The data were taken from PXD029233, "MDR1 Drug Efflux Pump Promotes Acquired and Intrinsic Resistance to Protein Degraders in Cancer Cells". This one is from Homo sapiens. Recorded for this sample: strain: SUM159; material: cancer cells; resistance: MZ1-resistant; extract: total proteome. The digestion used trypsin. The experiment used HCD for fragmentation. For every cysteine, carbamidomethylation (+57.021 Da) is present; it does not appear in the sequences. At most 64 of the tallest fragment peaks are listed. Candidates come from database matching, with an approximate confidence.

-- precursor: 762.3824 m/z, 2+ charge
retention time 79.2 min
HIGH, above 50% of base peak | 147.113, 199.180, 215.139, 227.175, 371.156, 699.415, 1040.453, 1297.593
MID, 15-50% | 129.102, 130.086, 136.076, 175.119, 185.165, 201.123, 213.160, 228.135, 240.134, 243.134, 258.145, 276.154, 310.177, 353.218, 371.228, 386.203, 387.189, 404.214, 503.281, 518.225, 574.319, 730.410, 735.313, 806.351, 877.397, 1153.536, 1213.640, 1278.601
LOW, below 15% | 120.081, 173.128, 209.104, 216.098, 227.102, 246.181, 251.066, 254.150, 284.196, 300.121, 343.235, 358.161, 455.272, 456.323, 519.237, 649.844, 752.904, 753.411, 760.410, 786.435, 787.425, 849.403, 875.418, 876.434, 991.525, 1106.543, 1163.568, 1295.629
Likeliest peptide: ILGSLYAASEDQEK, probability 0.99
Molecular formula: C66H106N16O25
Calculated monoisotopic mass: 1522.7515 Da
Bond coverage: 11 of 13
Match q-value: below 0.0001
Source protein: RNA polymerase-associated protein CTR9 homolog (CTR9, Q6PD62)
Protein positions: 380-393
Taxon: Homo sapiens
Precursor neutral mass: 1522.750 Da
Stretches of unproven order: S9-E10
Peak assignments: 199.180 [a2+]; 1040.453 [y9+]; 1297.593 [y12+]; 147.113 [y1+]; 227.175 [b2+]; 877.397 [y8+]; 129.102 [y1-H2O+]; 806.351 [y7+]; 136.076 [immonium Y]; 353.218 [b4-H2O+]; 258.145 [y2-H2O+]; 404.214 [y3+]; 735.313 [y6+]; 130.086 [y1-NH3+]; 371.228 [b4+]; 386.203 [y3-H2O+]; 387.189 [y3-NH3+]; 1153.536 [y10+]; 201.123 [internal SL]; 276.154 [y2+]; 173.128 [internal SL-CO]; 519.237 [y4+]; 284.196 [b3+]; 343.235 [a4+]